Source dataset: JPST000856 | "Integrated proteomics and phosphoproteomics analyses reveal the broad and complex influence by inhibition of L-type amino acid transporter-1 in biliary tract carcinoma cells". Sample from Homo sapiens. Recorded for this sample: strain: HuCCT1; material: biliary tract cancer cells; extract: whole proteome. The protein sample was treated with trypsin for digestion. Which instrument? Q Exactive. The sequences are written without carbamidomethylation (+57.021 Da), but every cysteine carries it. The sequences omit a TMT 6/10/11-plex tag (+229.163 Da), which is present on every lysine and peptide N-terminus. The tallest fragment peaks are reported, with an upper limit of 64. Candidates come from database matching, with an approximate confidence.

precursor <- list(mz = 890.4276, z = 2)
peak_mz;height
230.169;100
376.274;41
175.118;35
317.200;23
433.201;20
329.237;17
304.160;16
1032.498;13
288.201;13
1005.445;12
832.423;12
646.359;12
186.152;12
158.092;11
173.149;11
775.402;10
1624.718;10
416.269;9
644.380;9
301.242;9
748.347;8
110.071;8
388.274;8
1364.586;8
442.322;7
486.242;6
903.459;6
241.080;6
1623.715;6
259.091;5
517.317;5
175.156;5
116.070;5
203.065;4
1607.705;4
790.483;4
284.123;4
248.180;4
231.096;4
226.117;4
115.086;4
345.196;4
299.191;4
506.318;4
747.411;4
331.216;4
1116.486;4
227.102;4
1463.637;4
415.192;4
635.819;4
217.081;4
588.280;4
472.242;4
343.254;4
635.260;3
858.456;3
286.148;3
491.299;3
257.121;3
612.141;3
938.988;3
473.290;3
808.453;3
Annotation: 175.118 -> y1+ +R | 304.160 -> y2+ +E | 433.201 -> y3+ +E | 635.260 -> y5+ +SN[Deamidated] | 748.347 -> y6+ +L | 1005.445 -> y9+ +GAE | 1364.586 -> y12+ +TEQ[Deamidated] | 1463.637 -> y13+ +V | 317.200 -> b1+ +S | 416.269 -> b2+ +V | 517.317 -> b3+ +T | 646.359 -> b4+ +E | 775.402 -> b5+ +Q[Deamidated] | 832.423 -> b6+ +G | 903.459 -> b7+ +A | 1032.498 -> b8+ +E | 158.092 -> y1-NH3+ | 286.148 -> y2-H2O+ | 415.192 -> y3-H2O+ | 1116.486 -> y10-H2O+ | 388.274 -> a2+ | 747.411 -> a5+ | 230.169 -> whole tag
Call: SVTEQ[Deamidated]GAELSN[Deamidated]EER
Probability correct: 99%
Precursor error: +1.9 ppm
Intensity explained: 56%
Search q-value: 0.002
From protein: 14-3-3 protein zeta/delta (YWHAZ, P63104)
Protein positions: 28-41
Organism: Homo sapiens
Order taken from the database: S10-N11